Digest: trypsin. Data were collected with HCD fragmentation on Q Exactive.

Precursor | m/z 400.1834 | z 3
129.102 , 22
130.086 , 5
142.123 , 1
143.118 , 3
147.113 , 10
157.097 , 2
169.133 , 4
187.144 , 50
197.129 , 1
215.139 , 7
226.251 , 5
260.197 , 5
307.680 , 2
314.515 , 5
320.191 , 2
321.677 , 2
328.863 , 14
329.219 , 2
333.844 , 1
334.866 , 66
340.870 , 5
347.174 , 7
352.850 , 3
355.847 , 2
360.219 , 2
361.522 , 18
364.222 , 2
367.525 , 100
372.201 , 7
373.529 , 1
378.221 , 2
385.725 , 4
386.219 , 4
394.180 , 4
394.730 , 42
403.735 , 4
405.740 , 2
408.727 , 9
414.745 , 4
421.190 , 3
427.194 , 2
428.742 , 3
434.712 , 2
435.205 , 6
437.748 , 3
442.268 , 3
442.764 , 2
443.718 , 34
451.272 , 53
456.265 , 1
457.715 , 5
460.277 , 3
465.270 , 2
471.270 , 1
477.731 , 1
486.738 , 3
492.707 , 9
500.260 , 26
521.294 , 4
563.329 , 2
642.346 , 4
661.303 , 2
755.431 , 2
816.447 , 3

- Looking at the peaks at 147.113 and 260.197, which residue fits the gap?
  The distance between the peaks is 113.084, which fits the residue mass of leucine or isoleucine (L/I), 113.084.

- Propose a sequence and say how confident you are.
  TLS[Phospho]RPHS[Phospho]IK
Posterior probability: 0.99

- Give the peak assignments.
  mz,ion
147.113,y1 +K
260.197,y2 +I
427.194,y3 +S[Phospho]
661.303,y5 +PH
492.707,y7^2 +S[Phospho]R
215.139,b2 +TL
129.102,y1-H2O
130.086,y1-NH3
329.219,y3-H3PO4
563.329,y5-H3PO4
360.219,y6-H3PO4^2
443.718,y7-H3PO4^2
500.260,y8-H3PO4^2
197.129,b2-H2O
421.190,b7-H3PO4^2
477.731,b8-H3PO4^2
187.144,a2
367.525,parent-H3PO4^3
394.180,parent-H2O^3

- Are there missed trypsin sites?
  Missed sites: 0.

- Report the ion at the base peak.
  Assignment for m/z 367.525: parent-H3PO4^3, i.e. the whole peptide after loss of phosphoric acid.

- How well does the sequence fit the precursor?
  The m/z calculates to 400.1842, so the error is -2.1 ppm.